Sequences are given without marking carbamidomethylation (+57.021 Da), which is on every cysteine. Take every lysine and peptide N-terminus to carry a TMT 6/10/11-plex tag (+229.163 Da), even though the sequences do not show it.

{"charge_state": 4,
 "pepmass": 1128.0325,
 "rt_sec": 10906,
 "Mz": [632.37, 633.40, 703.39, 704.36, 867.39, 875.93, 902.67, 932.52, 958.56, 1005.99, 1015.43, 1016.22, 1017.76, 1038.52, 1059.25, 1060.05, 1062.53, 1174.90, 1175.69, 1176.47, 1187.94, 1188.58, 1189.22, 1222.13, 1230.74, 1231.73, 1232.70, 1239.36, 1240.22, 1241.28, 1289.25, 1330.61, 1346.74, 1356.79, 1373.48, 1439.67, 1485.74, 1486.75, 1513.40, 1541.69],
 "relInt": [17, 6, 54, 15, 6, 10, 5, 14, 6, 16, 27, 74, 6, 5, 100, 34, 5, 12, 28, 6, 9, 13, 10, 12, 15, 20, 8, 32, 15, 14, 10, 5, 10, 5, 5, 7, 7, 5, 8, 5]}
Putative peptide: SDTVAPGTGIDLEFDADVQTMSPEASEYETCYVTSHK
Confidence: strong, 90%
Mods: only the fixed ones
Formula: C188[13C]8H300N44[15N]2O71S2
Precursor error: +1.8 ppm
Matched intensity: 44%
From protein: Cleavage stimulation factor subunit 1 (CSTF1, Q05048)
Location: 72-108
Protein's organism: Homo sapiens
Precursor neutral mass: 4508.101 Da
Stretches of unproven order: S1-V4, P6-T8, G9-L12, F14-V18, T20-M21, S22-E24, A25-K37
Explained peaks: 632.37 [b4] | 633.40 [b4 isotope] | 703.39 [b5] | 704.36 [b5 isotope] | 902.67 [y13++] | 958.56 [b8] | 1015.43 [b9 or y15++] | 1059.25 [y16++] | 1174.90 [y18++] | 1239.36 [y19++] | 1356.79 [b12] | 1485.74 [b13] | 1486.75 [b13 isotope]

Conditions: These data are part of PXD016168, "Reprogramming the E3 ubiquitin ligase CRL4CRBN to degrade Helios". Sample from Homo sapiens. Recorded for this sample: run type: fraction series; strain: Jurkat; material: cells; health: T-cell acute lymphoblastic leukemia cell line; time: 4 hours; tmt channels: vehicle (DMSO) x3, ALV1 1 µM, ALV2 1 µM; fraction: 3. The protein sample was treated with trypsin for digestion. These are CID spectra acquired on Orbitrap Fusion Lumos. Fragment m/z values are accurate only to about 0.5.